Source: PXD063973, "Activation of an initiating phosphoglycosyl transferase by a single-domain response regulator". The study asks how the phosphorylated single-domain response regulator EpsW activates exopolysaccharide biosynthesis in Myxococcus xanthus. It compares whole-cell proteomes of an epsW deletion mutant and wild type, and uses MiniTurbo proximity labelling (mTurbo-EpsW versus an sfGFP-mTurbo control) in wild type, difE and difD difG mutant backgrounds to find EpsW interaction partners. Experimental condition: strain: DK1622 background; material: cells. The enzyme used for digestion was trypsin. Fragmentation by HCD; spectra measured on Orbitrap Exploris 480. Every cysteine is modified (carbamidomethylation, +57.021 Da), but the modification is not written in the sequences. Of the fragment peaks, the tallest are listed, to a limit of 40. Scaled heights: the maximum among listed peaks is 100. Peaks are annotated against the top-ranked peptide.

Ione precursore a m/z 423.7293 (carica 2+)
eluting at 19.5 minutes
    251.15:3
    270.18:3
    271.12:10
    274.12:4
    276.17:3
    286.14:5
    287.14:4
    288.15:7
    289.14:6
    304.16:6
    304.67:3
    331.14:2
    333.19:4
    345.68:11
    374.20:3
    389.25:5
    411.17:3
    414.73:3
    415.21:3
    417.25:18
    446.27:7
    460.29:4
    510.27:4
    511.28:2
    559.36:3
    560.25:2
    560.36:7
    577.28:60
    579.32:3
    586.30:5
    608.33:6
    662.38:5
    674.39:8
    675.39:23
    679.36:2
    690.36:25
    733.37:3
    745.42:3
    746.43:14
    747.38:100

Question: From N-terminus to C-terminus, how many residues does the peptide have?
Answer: Number of residues: 7.

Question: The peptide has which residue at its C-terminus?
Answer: Arginine, symbol R.

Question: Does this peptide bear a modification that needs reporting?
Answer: Modifications to report: none.

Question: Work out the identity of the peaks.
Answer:
y2 304.16
y3 417.25
y4 577.28
y4²⁺ 289.14
y5 690.36
y5²⁺ 345.68
y6 747.38
b3 270.18
y4-NH3 560.25
precursor-H2O²⁺ 414.73
precursor-NH3²⁺ 415.21
int LC 274.12
int GLC 331.14

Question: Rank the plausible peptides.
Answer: VGLCLER
Estimated probability: 99%

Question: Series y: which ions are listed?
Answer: y2, y3, y4, y5 and y6.

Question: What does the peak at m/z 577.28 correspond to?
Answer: The ion at m/z 577.28 is y4, corresponding to the last 4 residues (CLER), charge 1+.